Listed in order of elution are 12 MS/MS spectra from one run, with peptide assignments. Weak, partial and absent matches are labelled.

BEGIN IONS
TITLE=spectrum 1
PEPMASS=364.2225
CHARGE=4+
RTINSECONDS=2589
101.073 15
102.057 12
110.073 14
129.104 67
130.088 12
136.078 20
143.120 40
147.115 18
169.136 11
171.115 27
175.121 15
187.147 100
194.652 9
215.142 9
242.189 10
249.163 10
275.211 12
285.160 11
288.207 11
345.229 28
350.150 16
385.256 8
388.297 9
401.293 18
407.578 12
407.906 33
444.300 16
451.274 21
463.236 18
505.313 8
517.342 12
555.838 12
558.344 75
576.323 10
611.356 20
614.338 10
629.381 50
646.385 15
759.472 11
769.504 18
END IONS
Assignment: TIQTHLLEELKK selected as M+1 (firm, 99%)
Fragment annotation: 187.147 (a2) | 129.104 (y1-H2O) | 451.274 (y11+++) | 611.356 (y10-NH3++) | 147.115 (y1) | 646.385 (y5) | 101.073 (imm. Q) | 110.073 (imm. H) | 102.057 (imm. E) | 130.088 (y1-NH3) | 517.342 (y4) | 555.838 (y9++) | 275.211 (y2) | 759.472 (y6) | 194.652 (y3++) | 388.297 (y3) | 215.142 (b2) | 505.313 (y8++)

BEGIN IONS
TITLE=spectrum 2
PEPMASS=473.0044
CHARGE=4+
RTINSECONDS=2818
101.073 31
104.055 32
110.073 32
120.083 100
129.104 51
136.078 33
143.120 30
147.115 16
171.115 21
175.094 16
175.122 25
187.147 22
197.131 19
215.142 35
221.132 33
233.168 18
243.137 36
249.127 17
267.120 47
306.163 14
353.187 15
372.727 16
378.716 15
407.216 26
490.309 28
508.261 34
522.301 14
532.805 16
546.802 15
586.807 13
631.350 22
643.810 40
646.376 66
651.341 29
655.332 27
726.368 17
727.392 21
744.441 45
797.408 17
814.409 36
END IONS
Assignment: KITFLD[Dehydrated]TPGHAAFTTMR (tentative, 45%) / KITFLDT[Dehydrated]PGHAAFTTMR (tentative, 40%)
Fragment annotation for the leading candidate: 120.083 (imm. F) | 643.810 (y12++) | 508.261 (y4) | 110.073 (imm. H) | 104.055 (imm. M) | 490.309 (b4) | 655.332 (y5) | 407.216 (y3) | 175.122 (y1) | 797.408 (y7) | 726.368 (y6) | 546.802 (b10++) | 306.163 (y2)

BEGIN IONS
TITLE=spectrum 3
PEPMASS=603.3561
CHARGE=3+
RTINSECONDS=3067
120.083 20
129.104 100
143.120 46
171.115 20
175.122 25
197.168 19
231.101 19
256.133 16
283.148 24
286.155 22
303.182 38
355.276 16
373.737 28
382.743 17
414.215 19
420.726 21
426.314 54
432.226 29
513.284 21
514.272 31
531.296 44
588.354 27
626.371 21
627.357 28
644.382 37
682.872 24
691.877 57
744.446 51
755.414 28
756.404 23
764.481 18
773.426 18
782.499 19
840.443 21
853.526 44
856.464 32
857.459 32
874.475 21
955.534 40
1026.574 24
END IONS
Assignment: KLLAPGTTAVT[Dehydrated]ELVEQR (fair, 80%)
Fragment annotation: 691.877 (y13++) | 426.314 (b4) | 143.120 (int AV-CO) | 853.526 (b9) | 531.296 (y4) | 955.534 (y8) | 303.182 (y2) | 644.382 (y5) | 856.464 (y7) | 514.272 (y4-NH3) | 432.226 (y3) | 627.357 (y5-NH3) | 755.414 (y6-H2O) | 175.122 (y1) | 1026.574 (y9) | 682.872 (y13-H2O++) | 756.404 (y6-NH3) | 286.155 (y2-NH3) | 513.284 (y4-H2O) | 626.371 (y5-H2O) | 171.115 (int AV) | 414.215 (y3-H2O) | 764.481 (b8-H2O) | 773.426 (y6) | 382.743 (b8-H2O++) | 355.276 (b3) | 256.133 (int PGT)

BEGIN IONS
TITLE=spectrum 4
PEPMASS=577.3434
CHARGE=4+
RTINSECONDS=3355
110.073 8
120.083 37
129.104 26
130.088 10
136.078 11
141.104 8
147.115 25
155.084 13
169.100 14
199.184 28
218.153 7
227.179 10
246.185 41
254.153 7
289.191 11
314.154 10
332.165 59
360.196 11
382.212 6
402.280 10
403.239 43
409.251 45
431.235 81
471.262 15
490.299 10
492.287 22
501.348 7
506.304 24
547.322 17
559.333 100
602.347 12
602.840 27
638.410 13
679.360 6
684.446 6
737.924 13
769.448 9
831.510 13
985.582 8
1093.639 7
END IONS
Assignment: IIDKTLFPGVQGGPLMHVIAAK selected as M+1 (firm, 99%)
Fragment annotation: 120.083 (imm. F) | 199.184 (a2) | 602.840 (y12-NH3++) | 129.104 (y1-H2O) | 147.115 (y1) | 492.287 (y15+++) | 547.322 (y11++) | 737.924 (y15++) | 831.510 (b7) | 638.410 (y6) | 602.347 (b17+++) | 289.191 (y3) | 227.179 (b2) | 130.088 (y1-NH3) | 490.299 (y9++) | 402.280 (y4) | 769.448 (y7) | 985.582 (b9) | 110.073 (imm. H) | 254.153 (int PGV) | 501.348 (y5) | 218.153 (y2) | 1093.639 (y11) | 382.212 (int PGVQ) | 684.446 (b6)

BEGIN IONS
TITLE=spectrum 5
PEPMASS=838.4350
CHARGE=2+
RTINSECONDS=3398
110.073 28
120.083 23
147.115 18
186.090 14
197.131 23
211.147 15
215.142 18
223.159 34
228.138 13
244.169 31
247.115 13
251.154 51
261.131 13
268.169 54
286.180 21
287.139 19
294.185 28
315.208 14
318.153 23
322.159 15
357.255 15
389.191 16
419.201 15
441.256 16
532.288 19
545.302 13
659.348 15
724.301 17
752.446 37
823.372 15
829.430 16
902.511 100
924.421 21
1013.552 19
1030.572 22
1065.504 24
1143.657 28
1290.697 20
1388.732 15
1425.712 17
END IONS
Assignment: HLN[Deamidated]DNITDPITFFK (tentative, 40%) / HLNDN[Deamidated]ITDPITFFK (speculative, 35%)
Fragment annotation for the leading candidate: 251.154 (b2) | 752.446 (y6) | 223.159 (a2) | 294.185 (y2) | 110.073 (imm. H) | 120.083 (imm. F) | 924.421 (b8) | 147.115 (y1) | 1425.712 (y12) | 829.430 (parent-H2O++) | 441.256 (y3)

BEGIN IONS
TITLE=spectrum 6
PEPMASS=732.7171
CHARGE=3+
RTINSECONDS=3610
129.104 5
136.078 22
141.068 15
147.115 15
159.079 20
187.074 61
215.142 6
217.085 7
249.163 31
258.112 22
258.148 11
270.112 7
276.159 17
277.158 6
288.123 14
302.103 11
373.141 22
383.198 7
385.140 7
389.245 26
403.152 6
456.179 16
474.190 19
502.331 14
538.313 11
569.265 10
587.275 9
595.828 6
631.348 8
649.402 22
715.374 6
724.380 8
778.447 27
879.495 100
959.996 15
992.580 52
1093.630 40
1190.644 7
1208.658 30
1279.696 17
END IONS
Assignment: YIGPIDGHDIQSLSYFLEK selected as M+1 (tentative, 60%)
Fragment annotation: 249.163 (a2) | 389.245 (y3) | 136.078 (imm. Y) | 276.159 (y2) | 147.115 (y1) | 959.996 (y17++) | 258.148 (y2-H2O) | 277.158 (b2) | 129.104 (y1-H2O)

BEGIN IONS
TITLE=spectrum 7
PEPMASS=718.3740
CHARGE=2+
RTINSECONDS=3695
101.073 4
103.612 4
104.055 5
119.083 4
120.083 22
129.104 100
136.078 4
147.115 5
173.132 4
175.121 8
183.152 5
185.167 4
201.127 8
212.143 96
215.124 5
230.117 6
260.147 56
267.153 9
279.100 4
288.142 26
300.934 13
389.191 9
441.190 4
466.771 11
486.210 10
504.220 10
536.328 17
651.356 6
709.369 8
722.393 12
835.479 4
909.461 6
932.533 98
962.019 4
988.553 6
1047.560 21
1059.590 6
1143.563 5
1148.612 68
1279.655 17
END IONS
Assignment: [Carbamidomethyl]-VMTDPIADFLTR (fair, 80%)
Fragment annotation: 129.104 (a1) | 932.533 (y8) | 1148.612 (y10) | 260.147 (a2) | 288.142 (b2) | 120.083 (imm. F) | 1047.560 (y9) | 536.328 (y4) | 1279.655 (y11) | 722.393 (y6) | 466.771 (y8++) | 486.210 (b4-H2O) | 504.220 (b4) | 389.191 (b3) | 175.121 (y1) | 709.369 (parent-H2O++) | 651.356 (y5) | 104.055 (imm. M) | 835.479 (y7)

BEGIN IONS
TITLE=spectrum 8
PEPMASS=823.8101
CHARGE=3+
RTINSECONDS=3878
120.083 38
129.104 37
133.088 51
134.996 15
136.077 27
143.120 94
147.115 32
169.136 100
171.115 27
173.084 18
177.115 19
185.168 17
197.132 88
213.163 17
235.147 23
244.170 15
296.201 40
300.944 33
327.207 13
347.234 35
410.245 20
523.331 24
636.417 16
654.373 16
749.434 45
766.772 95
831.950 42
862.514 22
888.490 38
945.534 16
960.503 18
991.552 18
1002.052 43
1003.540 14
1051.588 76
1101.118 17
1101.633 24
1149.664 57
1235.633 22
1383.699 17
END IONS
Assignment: GLPVVNLLGIEKDEEISAMISIK selected as M+1 (firm, 99%)
Fragment annotation: 766.772 (y21+++) | 143.120 (a2) | 1051.588 (y19++) | 1149.664 (y21++) | 749.434 (y7) | 1002.052 (y18++) | 831.950 (y15++) | 296.201 (int PVV) | 888.490 (y16++) | 129.104 (y1-H2O) | 347.234 (y3) | 147.115 (y1) | 171.115 (b2) | 523.331 (int PVVNL) | 1235.633 (y11) | 862.514 (y8) | 410.245 (int PVVN) | 991.552 (y9) | 1101.118 (y20++) | 636.417 (int PVVNLL) | 327.207 (int VNL)

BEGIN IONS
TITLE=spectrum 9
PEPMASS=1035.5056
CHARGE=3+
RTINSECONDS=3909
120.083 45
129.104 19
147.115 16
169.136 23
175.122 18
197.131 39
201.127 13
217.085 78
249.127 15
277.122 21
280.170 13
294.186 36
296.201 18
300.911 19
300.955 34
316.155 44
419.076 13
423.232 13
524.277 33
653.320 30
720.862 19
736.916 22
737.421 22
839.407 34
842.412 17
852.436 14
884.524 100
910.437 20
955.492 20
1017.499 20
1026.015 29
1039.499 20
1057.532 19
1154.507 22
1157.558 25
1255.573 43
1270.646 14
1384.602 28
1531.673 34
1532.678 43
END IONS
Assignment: SEVPVKDTWDLTSIFETDEAWETEFK selected as M+2 (firm, 99%)
Fragment annotation: 217.085 (b2) | 120.083 (imm. F) | 316.155 (b3) | 1532.678 (y12 iso1) | 1255.573 (y10) | 197.131 (int VP) | 294.186 (y2) | 839.407 (y6) | 1531.673 (y12) | 524.277 (y4) | 653.320 (y5) | 1384.602 (y11) | 1157.558 (b10) | 169.136 (int VP-CO) | 1154.507 (y9) | 277.122 (int FE) | 1039.499 (y8) | 910.437 (y7) | 129.104 (y1-H2O) | 720.862 (b13-H2O++) | 296.201 (int VPV) | 147.115 (y1) | 249.127 (int FE-CO) | 1270.646 (b11) | 201.127 (int SI) | 423.232 (y3)

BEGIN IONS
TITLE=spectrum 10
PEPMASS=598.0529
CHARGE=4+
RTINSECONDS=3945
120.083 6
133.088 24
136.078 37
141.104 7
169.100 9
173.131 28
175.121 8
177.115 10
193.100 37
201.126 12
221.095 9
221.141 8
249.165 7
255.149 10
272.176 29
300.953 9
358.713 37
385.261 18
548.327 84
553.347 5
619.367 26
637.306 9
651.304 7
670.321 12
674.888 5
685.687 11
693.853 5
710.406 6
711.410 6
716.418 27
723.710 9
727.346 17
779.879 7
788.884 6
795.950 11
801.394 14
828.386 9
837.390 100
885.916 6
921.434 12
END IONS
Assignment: GYNPTGQIVGYLLSGDPAYIPR plus a calcium ion in place of two protons (+37.947 Da), site not determined (tentative, 40%)
Fragment annotation: 548.327 (y4) | 136.078 (imm. Y) | 193.100 (a2) | 358.713 (y6++) | 272.176 (y2) | 173.131 (int LS-CO) | 716.418 (y6) | 619.367 (y5) | 385.261 (y3) | 201.126 (int LS) | 255.149 (y2-NH3) | 221.095 (b2) | 169.100 (int PA) | 175.121 (y1) | 141.104 (int PA-CO)

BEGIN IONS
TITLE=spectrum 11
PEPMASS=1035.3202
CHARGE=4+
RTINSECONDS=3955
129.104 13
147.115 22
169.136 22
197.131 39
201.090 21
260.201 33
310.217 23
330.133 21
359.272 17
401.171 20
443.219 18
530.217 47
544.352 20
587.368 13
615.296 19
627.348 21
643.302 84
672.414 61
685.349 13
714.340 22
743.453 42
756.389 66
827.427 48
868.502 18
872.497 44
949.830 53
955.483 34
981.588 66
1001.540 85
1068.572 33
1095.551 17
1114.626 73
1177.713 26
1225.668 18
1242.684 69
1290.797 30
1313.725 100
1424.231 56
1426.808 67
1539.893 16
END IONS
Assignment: AKEQAVLAGIPVIPGSNGPVSDLEEVKAFANEVGYPIMVK selected as M+1 (tentative, 55%)
Fragment annotation: 981.588 (b10) | 1424.231 (y27++) | 949.830 (y27+++) | 1290.797 (b13) | 1177.713 (b12) | 310.217 (int IPV) | 147.115 (y1) | 868.502 (b9) | 587.368 (y5) | 129.104 (y1-H2O)

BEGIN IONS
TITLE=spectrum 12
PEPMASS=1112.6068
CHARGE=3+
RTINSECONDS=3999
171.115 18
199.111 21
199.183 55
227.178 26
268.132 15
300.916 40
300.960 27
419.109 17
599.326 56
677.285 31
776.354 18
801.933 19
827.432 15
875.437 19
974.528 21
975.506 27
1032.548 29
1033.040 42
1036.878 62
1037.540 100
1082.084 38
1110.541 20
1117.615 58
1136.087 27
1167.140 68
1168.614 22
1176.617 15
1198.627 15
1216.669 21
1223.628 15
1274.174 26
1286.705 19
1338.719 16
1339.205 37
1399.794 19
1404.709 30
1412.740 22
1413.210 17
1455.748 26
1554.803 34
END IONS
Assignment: LIPTSFEDVVAVNALYRPGPMEQISTFIAR selected as M+1 (good, 90%)
Fragment annotation: 1167.140 (y21++) | 1036.878 (y28+++) | 1117.615 (y20++) | 199.183 (a2) | 1082.084 (y19++) | 1554.803 (y28++) | 677.285 (int PTSFED) | 1032.548 (y18++) | 1136.087 (b21++) | 975.506 (y17++) | 1455.748 (y26++) | 227.178 (b2) | 1274.174 (y23++) | 1216.669 (y22++) | 801.933 (y14++) | 1338.719 (y24++)

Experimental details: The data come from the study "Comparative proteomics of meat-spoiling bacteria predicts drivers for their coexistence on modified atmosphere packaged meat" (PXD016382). Conditions of this sample: material: bacterial cells; medium: meat simulation medium; time: exponential growth phase. Proteolytic enzyme: trypsin. Precursors were fragmented using HCD; instrument: Q Exactive HF-X.